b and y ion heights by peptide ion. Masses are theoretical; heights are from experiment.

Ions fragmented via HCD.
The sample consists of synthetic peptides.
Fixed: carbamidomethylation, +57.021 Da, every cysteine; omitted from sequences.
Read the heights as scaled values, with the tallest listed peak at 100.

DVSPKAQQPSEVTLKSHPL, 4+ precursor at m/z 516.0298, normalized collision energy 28
132.10 | 4 "y1" / 215.10 | 19 "b2" / 229.15 | 22 "y2" / 291.17 | 1 "y5++" / 302.13 | 4 "b3"
347.72 | 1 "y6++" / 366.21 | 1 "y3" / 398.24 | 2 "y7++" / 403.23 | 5 "y11+++" / 447.77 | 3 "y8++"
453.25 | 2 "y4" / 512.28 | 6 "y14+++" / 512.30 | 6 "y9++" / 527.28 | 1 "b5" / 554.98 | 7 "y15+++"
555.81 | 3 "y10++" / 581.34 | 4 "y5" / 587.33 | 26 "y16+++" / 604.34 | 29 "y11++" / 616.34 | 100 "y17+++"
644.01 | 1 "b18+++" / 649.36 | 2 "y18+++" / 694.42 | 2 "y6" / 726.38 | 2 "b7" / 732.40 | 2 "y13++"
767.91 | 4 "y14++" / 795.47 | 5 "y7" / 831.96 | 2 "y15++" / 894.54 | 2 "y8" / 1023.58 | 1 "y9"
1110.62 | 1 "y10"

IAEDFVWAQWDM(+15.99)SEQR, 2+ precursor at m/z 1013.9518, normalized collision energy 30
175.12 | 13 "y1" / 185.13 | 26 "b2" / 303.18 | 22 "y2" / 314.17 | 12 "b3" / 429.20 | 23 "b4"
432.22 | 9 "y3" / 519.25 | 17 "y4" / 576.27 | 20 "b5" / 666.29 | 34 "y5" / 675.33 | 16 "b6"
676.79 | 2 "y10++" / 781.31 | 29 "y6" / 861.41 | 8 "b7" / 932.45 | 9 "b8" / 967.39 | 52 "y7"
1095.45 | 52 "y8" / 1166.49 | 83 "y9" / 1352.57 | 100 "y10" / 1451.64 | 23 "y11" / 1598.71 | 5 "y12"

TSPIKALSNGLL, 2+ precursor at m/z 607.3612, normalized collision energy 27
132.10 | 44 "y1" / 189.09 | 41 "b2" / 245.19 | 20 "y2" / 286.14 | 6 "b3" / 302.21 | 5 "y3"
399.22 | 9 "b4" / 485.27 | 27 "b10++" / 503.28 | 9 "y5" / 513.32 | 100 "y10++" / 527.32 | 39 "b5"
541.81 | 7 "b11++" / 598.36 | 15 "b6" / 711.44 | 18 "b7" / 798.47 | 10 "b8" / 815.50 | 13 "y8"
912.51 | 9 "b9" / 928.58 | 13 "y9" / 969.54 | 90 "b10" / 1025.64 | 42 "y10" / 1082.62 | 22 "b11"